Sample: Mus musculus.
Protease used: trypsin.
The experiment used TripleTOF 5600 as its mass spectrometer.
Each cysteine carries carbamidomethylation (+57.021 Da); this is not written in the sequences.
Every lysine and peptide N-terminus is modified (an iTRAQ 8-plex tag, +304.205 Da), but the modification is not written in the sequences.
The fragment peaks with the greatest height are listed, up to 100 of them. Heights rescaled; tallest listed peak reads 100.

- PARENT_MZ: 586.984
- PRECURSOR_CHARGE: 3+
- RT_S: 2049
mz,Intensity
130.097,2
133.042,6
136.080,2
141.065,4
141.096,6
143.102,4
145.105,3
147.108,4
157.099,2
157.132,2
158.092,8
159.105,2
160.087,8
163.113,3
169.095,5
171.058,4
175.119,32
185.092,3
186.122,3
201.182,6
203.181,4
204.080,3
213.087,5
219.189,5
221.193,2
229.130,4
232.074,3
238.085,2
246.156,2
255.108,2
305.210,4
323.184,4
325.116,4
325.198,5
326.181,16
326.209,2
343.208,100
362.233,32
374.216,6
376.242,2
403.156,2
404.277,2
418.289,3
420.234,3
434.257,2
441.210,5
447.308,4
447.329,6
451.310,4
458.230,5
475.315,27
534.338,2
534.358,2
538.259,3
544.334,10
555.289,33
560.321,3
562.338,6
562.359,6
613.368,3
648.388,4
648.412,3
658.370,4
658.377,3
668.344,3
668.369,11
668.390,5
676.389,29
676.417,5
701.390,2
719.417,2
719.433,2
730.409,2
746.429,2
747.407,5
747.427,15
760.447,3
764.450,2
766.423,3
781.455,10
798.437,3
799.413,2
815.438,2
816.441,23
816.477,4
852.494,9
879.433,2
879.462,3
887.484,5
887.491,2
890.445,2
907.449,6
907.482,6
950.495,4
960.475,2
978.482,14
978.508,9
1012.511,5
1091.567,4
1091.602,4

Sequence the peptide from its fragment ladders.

Precursor neutral mass is 1757.930 Da (m/z 586.984, charge state 3+).

For the y series, read from the C-terminus and start from water plus a proton (19.018):
y1 175.119: +156.101 = R
y2 246.156: +71.037 = A
y3 343.208: +97.052 = P
y4 458.230: +115.022 = D
y5 555.289: +97.059 = P
y6 668.369: +113.080 = L/I
y7 781.455: +113.086 = L/I
y8 852.494: +71.039 = A
y9 1012.511: +160.017 = C(+57.02)
Last y ion to whole peptide (MH+): 746.43 = a gap of unknown composition

b ladder (N-terminus first), start = proton (1.007):
b1 362.233: +361.226 = G with the terminal +304.21
b2 475.315: +113.082 = L/I
b3 562.359: +87.044 = S
b4 676.389: +114.030 = N
b5 747.427: +71.038 = A
b6 907.449: +160.022 = C(+57.02)
b8 1091.567: +184.118 = tentatively A + L/I, order unknown

The peptide assignment is GLSNACALLPDPAR, for which the calculated mass is 1757.940 Da. The ladders do not distinguish L from I.

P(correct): 99%
Assigned peaks:
| m/z | ion |
|---|---|
| 175.119 | y1 |
| 246.156 | y2 |
| 343.208 | y3 |
| 458.230 | y4 |
| 555.289 | y5 |
| 668.369 | y6 |
| 781.455 | y7 |
| 852.494 | y8 |
| 1012.511 | y9 |
| 362.233 | b1 |
| 475.315 | b2 |
| 562.359 | b3 |
| 676.389 | b4 |
| 747.427 | b5 |
| 907.449 | b6 |
| 978.508 | b7 |
| 1091.567 | b8 |
| 158.092 | y1-NH3 |
| 229.130 | y2-NH3 |
| 325.198 | y3-H2O |
| 326.181 | y3-NH3 |
| 441.210 | y4-NH3 |
| 538.259 | y5-NH3 |
| 544.334 | b3-H2O |
| 658.377 | b4-H2O |
| 730.409 | b5-NH3 |
| 890.445 | b6-NH3 |
| 960.475 | b7-H2O |
| 447.329 | a2 |
| 534.358 | a3 |
| 719.433 | a5 |
| 879.462 | a6 |
| 950.495 | a7 |
| 169.095 | int(PA) |
| 185.092 | int(PD-CO) |
| 204.080 | int(AC-CO) |
| 213.087 | int(PD) |
| 232.074 | int(AC) |
| 133.042 | immonium C(cam) |
| 305.210 | tag ion |